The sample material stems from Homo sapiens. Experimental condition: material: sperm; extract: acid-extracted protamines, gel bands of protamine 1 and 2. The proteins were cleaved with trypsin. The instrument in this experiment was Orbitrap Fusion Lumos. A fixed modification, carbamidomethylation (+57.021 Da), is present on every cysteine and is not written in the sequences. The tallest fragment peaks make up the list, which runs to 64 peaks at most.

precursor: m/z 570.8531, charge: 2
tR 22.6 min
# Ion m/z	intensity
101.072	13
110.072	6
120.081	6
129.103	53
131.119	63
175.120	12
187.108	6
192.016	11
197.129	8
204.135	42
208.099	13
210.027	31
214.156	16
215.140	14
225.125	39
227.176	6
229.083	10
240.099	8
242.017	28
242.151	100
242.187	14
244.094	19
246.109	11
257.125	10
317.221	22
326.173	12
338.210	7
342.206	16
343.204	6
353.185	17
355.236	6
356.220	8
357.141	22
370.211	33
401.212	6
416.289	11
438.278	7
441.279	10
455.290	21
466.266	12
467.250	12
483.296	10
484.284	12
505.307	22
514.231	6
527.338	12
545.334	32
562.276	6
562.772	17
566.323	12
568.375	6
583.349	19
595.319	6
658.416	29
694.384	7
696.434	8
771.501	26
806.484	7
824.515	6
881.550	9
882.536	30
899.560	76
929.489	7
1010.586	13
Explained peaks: nothing assigned
Best hit: no peptide assigned
Observed mass: 1139.692 Da